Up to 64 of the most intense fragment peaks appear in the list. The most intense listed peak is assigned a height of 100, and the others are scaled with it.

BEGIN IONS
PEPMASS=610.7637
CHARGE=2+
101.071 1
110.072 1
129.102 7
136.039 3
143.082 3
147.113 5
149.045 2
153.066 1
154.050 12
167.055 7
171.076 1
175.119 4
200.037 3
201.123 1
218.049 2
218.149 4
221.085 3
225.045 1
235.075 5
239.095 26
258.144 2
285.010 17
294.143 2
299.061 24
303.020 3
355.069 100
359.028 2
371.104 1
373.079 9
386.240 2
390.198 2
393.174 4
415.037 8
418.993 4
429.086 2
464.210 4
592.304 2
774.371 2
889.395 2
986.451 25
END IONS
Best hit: SM(ox)PDQQQGGEK - 0.90
PTMs: oxidation on M2
Chemical formula: C47H77N15O21S
Calculated mass: 1219.5139 Da
Precursor error: -0.9 ppm
Measured neutral mass: 1219.513 Da
Peak identities: 986.45 -> y9 | 129.10 -> y1-H2O | 235.08 -> b2 | 147.11 -> y1 | 774.37 -> y7 | 390.20 -> y4 | 258.14 -> y2-H2O | 889.40 -> y8 | 101.07 -> immonium Q | 171.08 -> b2-CH4SO

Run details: Sample source (organism): Danio rerio. Sample conditions: material: larval heads. The protein sample was treated with trypsin for digestion. Spectrometer: Q Exactive. Multiply charged fragments may be listed at their singly charged m/z, since the data were charge-deconvoluted.